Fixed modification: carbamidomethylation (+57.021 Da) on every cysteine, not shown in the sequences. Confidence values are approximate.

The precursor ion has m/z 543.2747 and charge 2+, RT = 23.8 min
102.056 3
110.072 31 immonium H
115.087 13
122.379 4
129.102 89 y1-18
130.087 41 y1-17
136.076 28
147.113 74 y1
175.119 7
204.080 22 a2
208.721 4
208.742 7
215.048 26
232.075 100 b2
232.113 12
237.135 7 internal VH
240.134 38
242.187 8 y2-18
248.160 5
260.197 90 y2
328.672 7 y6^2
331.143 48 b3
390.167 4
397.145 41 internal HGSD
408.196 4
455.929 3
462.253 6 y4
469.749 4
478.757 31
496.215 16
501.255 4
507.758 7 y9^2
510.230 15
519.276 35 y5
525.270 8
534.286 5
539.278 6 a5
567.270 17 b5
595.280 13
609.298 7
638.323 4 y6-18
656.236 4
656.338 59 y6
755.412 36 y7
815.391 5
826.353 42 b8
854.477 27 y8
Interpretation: ACVVHGSDLK [99%]
Modifications: only the fixed ones; Molecular formula: C45H76N14O15S; Precursor mass error: +1.2 ppm; Share of listed intensity explained: 75%; Bonds covered: 8 of 9; Stretches of unproven order: S7-D8

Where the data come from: The origin of the sample is Homo sapiens. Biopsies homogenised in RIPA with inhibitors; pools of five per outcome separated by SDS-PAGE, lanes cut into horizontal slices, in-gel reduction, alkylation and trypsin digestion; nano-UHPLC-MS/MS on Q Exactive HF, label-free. The sample: run type: fraction series; material: kidney cortex biopsy, pooled; fraction: gel slice 06. Protease used: trypsin. For these measurements the instrument was Q Exactive HF.